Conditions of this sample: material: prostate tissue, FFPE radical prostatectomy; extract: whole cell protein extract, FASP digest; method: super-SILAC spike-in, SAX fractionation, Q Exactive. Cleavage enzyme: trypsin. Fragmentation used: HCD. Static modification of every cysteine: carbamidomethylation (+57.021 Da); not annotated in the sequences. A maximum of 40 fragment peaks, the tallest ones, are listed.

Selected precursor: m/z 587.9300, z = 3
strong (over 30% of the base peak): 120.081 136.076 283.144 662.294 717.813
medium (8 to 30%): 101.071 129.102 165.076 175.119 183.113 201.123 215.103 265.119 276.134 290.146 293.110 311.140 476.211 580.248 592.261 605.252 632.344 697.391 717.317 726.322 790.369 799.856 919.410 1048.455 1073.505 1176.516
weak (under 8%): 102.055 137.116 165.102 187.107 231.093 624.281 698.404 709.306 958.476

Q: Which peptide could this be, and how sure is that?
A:
  YFQFQEEGKEGEN(+0.98)R: confident, 99%

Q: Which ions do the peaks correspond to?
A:
- 101.071: imm. Q
- 102.055: imm. E
- 120.081: imm. F
- 136.076: imm. Y
- 175.119: y1
- 276.134: internal FQ
- 283.144: a2
- 290.146: y2
- 311.140: b2
- 476.211: y4
- 580.248: y10-NH3^2
- 605.252: y5
- 662.294: y11^2
- 717.317: y12-H2O^2
- 717.813: y12-NH3^2
- 726.322: y12^2
- 790.369: y7
- 799.856: y13^2
- 919.410: y8
- 1048.455: y9
- 1176.516: y10

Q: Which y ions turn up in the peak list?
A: y1, y2, y4, y5, y7, y8, y9, y10, y11, y12 and y13.

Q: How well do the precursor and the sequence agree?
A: Compared with the calculated m/z (587.9287), the error amounts to +2.3 ppm.

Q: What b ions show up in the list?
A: b2.